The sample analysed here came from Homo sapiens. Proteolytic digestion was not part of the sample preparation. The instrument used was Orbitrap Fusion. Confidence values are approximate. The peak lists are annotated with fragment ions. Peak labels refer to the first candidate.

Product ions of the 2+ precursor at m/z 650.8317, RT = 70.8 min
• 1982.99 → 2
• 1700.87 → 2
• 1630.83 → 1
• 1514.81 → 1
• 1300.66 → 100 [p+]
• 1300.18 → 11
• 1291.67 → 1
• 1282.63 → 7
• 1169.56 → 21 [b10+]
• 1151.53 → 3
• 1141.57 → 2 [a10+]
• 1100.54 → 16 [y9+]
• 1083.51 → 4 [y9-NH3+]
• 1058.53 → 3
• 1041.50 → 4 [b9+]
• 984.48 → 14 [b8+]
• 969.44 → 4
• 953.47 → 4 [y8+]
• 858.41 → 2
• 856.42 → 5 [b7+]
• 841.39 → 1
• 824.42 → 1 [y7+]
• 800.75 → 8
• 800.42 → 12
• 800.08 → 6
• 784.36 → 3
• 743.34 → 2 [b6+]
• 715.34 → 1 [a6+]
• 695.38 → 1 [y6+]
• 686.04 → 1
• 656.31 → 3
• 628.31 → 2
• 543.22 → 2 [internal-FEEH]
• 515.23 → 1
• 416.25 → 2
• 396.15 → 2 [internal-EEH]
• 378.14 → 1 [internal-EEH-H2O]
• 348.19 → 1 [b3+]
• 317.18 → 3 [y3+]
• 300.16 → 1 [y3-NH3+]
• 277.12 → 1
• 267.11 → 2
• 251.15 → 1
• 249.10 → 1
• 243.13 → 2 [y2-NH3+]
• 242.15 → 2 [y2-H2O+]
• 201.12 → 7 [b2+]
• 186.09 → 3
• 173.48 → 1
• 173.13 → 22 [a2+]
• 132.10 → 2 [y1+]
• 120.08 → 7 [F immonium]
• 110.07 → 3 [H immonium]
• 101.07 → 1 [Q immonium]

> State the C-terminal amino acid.
Leucine or isoleucine [L/I].

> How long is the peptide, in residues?
Peptide length = 11 residues.

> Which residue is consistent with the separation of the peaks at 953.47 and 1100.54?
Spacing 147.07 -> phenylalanine (F), residue mass 147.07.

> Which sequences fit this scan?
SLFEEHLQGQL (confidence 0.99)

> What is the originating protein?
Nucleolar protein 9 (NOP9, Q86U38), residues 346 to 356.

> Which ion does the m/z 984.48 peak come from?
Identity of m/z 984.48: b8+ - the first 8 residues (SLFEEHLQ), charge 1+.

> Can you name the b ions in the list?
b2, b3, b6, b7, b8, b9 and b10.